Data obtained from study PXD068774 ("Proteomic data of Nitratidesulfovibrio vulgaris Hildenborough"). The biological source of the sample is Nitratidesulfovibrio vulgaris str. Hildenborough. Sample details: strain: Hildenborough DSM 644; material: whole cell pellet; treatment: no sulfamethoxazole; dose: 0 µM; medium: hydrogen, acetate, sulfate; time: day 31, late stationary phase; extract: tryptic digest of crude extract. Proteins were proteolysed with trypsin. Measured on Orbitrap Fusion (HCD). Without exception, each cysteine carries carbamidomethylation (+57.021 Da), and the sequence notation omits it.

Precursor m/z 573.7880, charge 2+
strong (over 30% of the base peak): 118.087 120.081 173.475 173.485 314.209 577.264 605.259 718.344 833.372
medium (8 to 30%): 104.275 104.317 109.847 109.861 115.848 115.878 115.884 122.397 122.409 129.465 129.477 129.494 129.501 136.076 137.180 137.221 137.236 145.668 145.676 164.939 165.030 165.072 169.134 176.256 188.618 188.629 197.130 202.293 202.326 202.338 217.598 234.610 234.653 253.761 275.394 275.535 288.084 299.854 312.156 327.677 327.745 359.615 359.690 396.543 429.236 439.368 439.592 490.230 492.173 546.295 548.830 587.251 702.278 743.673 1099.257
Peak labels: 118.087 [y1+]; 314.209 [y3+]; 429.236 [y4+]; 288.084 [b3+]; 492.173 [b5+]; 605.259 [b6+]; 718.344 [b7+]; 833.372 [b8+]; 587.251 [b6-H2O+]; 577.264 [a6+]; 312.156 [internal-DPV]; 120.081 [F immonium]
Peptide call: N(+0.98)GDFGLIDPVV
Match confidence: 98%
Could also be: none in contention
PTMs: deamidation on N1 | Monoisotopic mass: 1145.5605 Da | Precursor error: +0.9 ppm | Cleavages seen: 6 of 10 | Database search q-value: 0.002 | Organism: Nitratidesulfovibrio vulgaris | Order not fixed by the main ion series: N1-D3, F4-G5, P9-V10